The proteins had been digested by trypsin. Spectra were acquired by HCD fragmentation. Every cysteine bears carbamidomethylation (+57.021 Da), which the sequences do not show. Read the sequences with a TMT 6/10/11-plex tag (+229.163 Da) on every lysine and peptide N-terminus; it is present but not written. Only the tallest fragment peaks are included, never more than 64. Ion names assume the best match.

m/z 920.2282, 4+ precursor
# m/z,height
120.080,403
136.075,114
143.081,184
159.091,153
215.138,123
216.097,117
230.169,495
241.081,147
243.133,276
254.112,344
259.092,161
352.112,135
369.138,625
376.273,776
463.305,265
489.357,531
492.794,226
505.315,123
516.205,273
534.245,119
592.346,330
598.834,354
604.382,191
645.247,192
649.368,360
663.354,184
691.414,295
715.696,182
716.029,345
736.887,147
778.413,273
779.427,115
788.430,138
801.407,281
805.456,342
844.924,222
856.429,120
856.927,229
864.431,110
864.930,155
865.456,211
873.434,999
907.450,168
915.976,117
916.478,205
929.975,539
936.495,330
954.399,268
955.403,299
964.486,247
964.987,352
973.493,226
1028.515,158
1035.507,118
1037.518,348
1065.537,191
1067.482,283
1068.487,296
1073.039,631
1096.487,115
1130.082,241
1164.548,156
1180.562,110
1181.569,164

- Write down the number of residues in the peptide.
  A total of 27 residues.

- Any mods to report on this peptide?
  Modifications to report: none.

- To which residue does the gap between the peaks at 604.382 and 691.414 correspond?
  Subtraction gives 87.032, which matches the residue mass of serine (S) (87.032).

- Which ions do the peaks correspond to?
  immonium F	120.080
internal LE-CO	215.138
internal SQ	216.097
intact tag	230.169
internal LE	243.133
y1	376.273
y2	489.357
b5²⁺	492.794
b7²⁺	598.834
y3	604.382
b8²⁺	663.354
y4	691.414
b9²⁺	736.887
y5-NH3	788.430
b10²⁺	801.407
y5	805.456
b11²⁺	844.924
b12-H2O²⁺	864.431
b12-H2O²⁺ isotope	864.930
b12²⁺	873.434
prec-NH3⁴⁺	915.976
b13²⁺	929.975
y6	936.495
b14-H2O²⁺	964.486
b14-NH3²⁺	964.987
b14²⁺	973.493
b15-H2O²⁺	1028.515
b15²⁺	1037.518
y7	1065.537
b16²⁺	1073.039

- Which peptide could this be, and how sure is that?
  PNGEKPDEFESGISQALLELEMNSDLK 99%

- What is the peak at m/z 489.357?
  m/z 489.357 is due to y2, that is, the last 2 residues (LK), charge 1+.

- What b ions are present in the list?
  b5, b7, b8, b9, b10, b11, b12, b13, b14, b15 and b16.

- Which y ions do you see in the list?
  y1, y2, y3, y4, y5, y6 and y7.

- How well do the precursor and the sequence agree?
  The calculated m/z is 920.2351, so the error is -7.5 ppm.